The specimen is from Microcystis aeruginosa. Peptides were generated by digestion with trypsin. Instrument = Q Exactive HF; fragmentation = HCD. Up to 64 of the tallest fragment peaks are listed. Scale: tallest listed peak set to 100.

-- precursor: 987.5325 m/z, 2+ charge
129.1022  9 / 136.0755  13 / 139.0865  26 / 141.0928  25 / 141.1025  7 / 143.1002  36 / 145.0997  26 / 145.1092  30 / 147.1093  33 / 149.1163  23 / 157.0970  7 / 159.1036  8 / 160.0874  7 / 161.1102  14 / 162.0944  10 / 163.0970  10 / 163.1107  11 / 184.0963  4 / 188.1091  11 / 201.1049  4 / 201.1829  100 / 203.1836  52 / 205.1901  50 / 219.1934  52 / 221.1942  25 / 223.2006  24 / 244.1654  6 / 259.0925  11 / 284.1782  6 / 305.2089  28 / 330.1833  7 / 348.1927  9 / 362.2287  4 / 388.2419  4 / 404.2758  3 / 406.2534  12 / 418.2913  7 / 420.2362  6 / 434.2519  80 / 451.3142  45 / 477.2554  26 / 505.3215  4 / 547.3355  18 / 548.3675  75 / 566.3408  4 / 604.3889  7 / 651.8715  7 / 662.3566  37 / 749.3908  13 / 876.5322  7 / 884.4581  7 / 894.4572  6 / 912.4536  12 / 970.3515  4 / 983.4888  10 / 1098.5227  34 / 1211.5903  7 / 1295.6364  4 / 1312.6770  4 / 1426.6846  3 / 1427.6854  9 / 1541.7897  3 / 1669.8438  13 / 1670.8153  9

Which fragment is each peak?
| m/z | ion |
|---|---|
| 434.25 | b1 |
| 548.37 | y2 |
| 451.31 | y1 |
| 662.36 | b3 |
| 1098.52 | b7 |
| 305.21 | intact tag |
| 547.34 | b2 |
| 136.08 | Y immonium |
| 749.39 | b4 |
| 912.45 | b5 |
| 406.25 | a1 |
| 983.49 | b6 |
| 876.53 | y5 |
| 884.46 | a5 |
| 1211.59 | b8 |
| 1312.68 | y9 |
| 1426.68 | b10 |

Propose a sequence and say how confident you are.
(+304.21)-EIDSYADLTNPK(+304.21)
Reliability: near certain

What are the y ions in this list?
y1, y2, y5 and y9.